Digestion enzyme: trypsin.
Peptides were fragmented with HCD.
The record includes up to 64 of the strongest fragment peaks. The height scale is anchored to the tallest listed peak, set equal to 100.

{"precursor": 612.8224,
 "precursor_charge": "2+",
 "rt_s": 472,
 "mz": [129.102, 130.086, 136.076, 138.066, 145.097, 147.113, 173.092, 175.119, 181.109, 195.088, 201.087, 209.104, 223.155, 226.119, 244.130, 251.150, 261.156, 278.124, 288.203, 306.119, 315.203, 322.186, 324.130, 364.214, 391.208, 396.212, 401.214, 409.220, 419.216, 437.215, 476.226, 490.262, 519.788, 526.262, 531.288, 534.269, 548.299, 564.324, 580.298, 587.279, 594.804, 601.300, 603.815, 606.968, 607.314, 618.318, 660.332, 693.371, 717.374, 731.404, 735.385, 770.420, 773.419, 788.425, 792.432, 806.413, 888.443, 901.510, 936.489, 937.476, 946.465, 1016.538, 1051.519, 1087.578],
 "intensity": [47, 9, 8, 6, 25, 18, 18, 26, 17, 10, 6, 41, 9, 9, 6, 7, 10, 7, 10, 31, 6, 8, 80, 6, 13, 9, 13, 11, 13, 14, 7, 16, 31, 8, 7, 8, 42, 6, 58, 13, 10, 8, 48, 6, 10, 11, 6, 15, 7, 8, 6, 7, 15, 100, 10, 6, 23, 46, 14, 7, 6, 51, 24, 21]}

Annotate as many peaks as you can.
147.113 (y1), 261.156 (y2), 490.262 (y5), 618.318 (y6), 731.404 (y7), 788.425 (y8), 901.510 (y9), 519.788 (y10²⁺), 548.299 (y11²⁺), 324.130 (b3), 437.215 (b4), 607.314 (b6), 735.385 (b7), 806.413 (b8), 129.102 (y1-H2O), 130.086 (y1-NH3), 244.130 (y2-NH3), 401.214 (y4-H2O), 601.300 (y6-NH3), 770.420 (y8-H2O), 306.119 (b3-H2O), 476.226 (b5-H2O), 717.374 (b7-H2O), 409.220 (a4), 603.815 (prec-H2O²⁺), 195.088 (int(GH)), 223.155 (int(HI-CO)), 251.150 (int(HI))

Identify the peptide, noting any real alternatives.
EGHIGLQAGTNK
Estimated probability: 99%
Also possible: n/a

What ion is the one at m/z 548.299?
Peak m/z 548.299 -> y11²⁺: the last 11 residues (GHIGLQAGTNK), charge 2+.

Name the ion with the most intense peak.
The peak at m/z 788.425 belongs to y8, i.e. the last 8 residues (GLQAGTNK), charge 1+.